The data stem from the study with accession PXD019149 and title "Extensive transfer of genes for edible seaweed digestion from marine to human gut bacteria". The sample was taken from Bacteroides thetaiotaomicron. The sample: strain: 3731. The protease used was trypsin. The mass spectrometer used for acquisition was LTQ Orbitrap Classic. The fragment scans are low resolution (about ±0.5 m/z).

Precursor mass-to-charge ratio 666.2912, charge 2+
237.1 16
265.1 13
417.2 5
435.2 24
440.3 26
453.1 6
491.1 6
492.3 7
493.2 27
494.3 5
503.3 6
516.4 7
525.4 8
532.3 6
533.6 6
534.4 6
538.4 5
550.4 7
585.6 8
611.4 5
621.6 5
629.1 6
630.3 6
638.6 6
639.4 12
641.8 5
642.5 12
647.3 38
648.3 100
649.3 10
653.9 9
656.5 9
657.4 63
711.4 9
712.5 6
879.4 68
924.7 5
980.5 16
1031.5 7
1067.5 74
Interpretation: TYSTPDEFSER
How sure: 99%
Next best: none found
Molecular formula: C57H82N14O23
Calculated monoisotopic mass: 1330.5677 Da
Intensity explained: 55%
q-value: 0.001
Taxon: Bacteroides thetaiotaomicron
Precursor neutral mass: 1330.568 Da
Order not shown by the fragments: T1-Y2, D6-E7, F8-R11
Annotated peaks:
a2	237.1
b2	265.1
b4-H2O	435.2
y7 2+	440.3
y9-H2O 2+	525.4
b5-H2O	532.3
y4	538.4
b5	550.4
b6-H2O	647.3
parent-H2O 2+	657.4
y7	879.4
y8	980.5
y9	1067.5